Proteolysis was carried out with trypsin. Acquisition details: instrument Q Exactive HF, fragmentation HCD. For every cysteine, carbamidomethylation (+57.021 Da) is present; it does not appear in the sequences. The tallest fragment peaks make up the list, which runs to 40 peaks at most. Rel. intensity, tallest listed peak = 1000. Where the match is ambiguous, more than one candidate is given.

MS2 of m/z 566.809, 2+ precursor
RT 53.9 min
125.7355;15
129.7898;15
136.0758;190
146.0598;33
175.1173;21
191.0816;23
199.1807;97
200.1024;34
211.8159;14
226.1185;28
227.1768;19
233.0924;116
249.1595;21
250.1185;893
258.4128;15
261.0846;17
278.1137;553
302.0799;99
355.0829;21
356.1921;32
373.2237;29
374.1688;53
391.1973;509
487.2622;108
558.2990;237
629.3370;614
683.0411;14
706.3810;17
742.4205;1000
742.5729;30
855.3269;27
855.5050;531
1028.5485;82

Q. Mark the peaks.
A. 742.4205 y7, 250.1185 a2, 629.3370 y6, 278.1137 b2, 855.5050 y8, 391.1973 b3, 558.2990 y5, 136.0758 imm. Y, 487.2622 y4, 199.1807 internal-II-CO, 374.1688 b3-NH3, 356.1921 y3-NH3, 373.2237 y3, 175.1173 y1, 227.1768 internal-II, 261.0846 b2-NH3

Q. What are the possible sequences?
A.
1) NYIIAANPTR	99%

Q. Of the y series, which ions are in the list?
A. y1, y3, y4, y5, y6, y7 and y8.

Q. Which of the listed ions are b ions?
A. b2 and b3.

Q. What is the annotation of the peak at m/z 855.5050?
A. The ion y8 gives the peak at m/z 855.5050; it corresponds to the last 8 residues (IIAANPTR), charge 1+.

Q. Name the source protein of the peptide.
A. Large ribosomal subunit protein bL33 (rpmG, A0A3Q8C8U2, Liquorilactobacillus hordei), residues 17 to 26.